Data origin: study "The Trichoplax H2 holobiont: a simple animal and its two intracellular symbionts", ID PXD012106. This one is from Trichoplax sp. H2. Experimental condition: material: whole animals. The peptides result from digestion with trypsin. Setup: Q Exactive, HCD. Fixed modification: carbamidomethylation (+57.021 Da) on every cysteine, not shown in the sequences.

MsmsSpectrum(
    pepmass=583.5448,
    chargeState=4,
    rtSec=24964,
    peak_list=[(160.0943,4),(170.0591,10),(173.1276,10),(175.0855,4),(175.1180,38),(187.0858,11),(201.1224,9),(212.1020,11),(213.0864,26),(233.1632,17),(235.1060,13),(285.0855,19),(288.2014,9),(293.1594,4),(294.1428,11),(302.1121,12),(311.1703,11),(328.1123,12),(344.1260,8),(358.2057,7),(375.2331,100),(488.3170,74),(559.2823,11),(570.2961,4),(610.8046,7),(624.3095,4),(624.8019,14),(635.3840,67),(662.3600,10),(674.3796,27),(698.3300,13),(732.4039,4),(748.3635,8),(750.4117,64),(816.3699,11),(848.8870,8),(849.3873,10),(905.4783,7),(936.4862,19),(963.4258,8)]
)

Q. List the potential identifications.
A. NPVTHLKDPDMFWDFISLR
Chance of being right: 99%
Alternatives: nothing close

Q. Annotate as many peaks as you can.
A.
mz,ion
175.1180,y1
288.2014,y2
375.2331,y3
488.3170,y4
635.3840,y5
750.4117,y6
936.4862,y7
212.1020,b2
311.1703,b3
662.3600,b6
905.4783,b8
559.2823,b10 2+
624.8019,b11 2+
698.3300,b12 2+
848.8870,b14 2+
358.2057,y3-NH3
732.4039,y6-H2O
293.1594,b3-H2O
294.1428,b3-NH3
173.1276,VT-CO internal
201.1224,VT internal
213.0864,DP internal
302.1121,WD internal
328.1123,DPD internal
344.1260,PDM internal
849.3873,b14 2+ isotope

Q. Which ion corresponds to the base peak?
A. The m/z 375.2331 peak is y3, meaning the last 3 residues (SLR), charge 1+.

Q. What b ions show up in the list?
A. b2, b3, b6, b8, b10, b11, b12 and b14.